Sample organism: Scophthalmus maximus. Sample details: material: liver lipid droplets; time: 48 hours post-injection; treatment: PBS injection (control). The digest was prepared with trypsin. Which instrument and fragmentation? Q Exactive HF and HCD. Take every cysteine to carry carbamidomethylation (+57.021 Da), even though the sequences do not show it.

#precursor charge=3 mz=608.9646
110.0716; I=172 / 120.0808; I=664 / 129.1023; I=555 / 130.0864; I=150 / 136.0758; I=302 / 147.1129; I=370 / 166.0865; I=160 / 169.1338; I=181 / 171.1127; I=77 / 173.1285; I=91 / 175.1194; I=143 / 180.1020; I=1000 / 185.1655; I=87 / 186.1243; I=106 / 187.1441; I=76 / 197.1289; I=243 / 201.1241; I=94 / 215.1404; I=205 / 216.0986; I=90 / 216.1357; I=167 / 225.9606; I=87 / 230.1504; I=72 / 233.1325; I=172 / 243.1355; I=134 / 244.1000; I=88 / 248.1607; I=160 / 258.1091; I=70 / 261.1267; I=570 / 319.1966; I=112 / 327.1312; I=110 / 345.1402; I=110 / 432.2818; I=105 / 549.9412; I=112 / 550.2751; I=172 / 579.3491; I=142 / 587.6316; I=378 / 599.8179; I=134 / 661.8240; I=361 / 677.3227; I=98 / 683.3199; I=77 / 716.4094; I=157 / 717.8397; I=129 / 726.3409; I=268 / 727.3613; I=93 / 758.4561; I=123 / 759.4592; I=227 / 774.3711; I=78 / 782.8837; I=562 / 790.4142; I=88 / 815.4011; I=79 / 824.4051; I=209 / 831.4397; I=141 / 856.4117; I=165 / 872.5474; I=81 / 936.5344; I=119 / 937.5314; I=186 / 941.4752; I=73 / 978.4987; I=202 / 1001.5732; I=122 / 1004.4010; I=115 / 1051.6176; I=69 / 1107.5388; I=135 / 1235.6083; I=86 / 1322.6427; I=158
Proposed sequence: IM[Oxidation]LESQEFDHFLATK, 0.99
Modifications: oxidation on M2 | Calculated mass: 1823.8764 Da | Precursor mass error: -2.4 ppm | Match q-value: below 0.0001 | Stretches of unproven order: none
Labelled peaks: 110.0716 (imm H), 120.0808 (imm F), 129.1023 (y1-18), 130.0864 (y1-17), 147.1129 (y1), 197.1289 (b2-64), 215.1404 (LE-28 internal), 216.0986 (SQ internal), 230.1504 (y2-18), 233.1325 (a2), 243.1355 (LE internal), 248.1607 (y2), 258.1091 (QE internal), 261.1267 (b2), 319.1966 (y3), 327.1312 (ESQ-18 internal), 345.1402 (ESQ internal), 432.2818 (y4), 579.3491 (y5), 587.6316 (p-64^3), 661.8240 (y11^2), 716.4094 (y6), 717.8397 (y12-17^2), 726.3409 (y12^2), 774.3711 (y13-17^2), 782.8837 (y13^2), 824.4051 (y14-64^2), 831.4397 (y7), 856.4117 (y14^2), 978.4987 (y8), 1107.5388 (y9), 1235.6083 (y10), 1322.6427 (y11)